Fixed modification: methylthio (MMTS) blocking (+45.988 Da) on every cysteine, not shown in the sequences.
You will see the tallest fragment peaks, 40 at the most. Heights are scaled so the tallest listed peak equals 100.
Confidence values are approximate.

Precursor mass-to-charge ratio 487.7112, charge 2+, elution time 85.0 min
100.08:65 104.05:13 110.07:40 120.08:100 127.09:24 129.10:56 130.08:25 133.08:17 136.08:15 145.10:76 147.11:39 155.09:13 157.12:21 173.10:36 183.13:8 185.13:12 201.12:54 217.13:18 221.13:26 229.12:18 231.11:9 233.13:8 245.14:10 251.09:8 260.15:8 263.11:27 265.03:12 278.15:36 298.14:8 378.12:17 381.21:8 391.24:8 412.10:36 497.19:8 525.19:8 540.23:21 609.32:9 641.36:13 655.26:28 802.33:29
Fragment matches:
147.11,y1
278.15,y2
391.24,y3
540.23,y4
655.26,y5
802.33,y6
129.10,y1-H2O
145.10,a2
378.12,int(DCL)
412.10,int(FDC)
525.19,int(FDCL)
104.05,immonium M
120.08,immonium F
Best candidate: ATFDCLMK
Estimated confidence: 99%
Chemical formula: C41H67N9O12S3 | Theoretical neutral mass: 973.4071 Da | Precursor mass error: +0.7 ppm | Bonds covered: 6 of 7 | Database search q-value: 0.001

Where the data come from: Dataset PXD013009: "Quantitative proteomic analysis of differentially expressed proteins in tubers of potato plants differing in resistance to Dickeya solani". Sample from Solanum tuberosum. Sample details: material: tuber tissue. Digestion protease: trypsin. The instrument in this experiment was Q Exactive.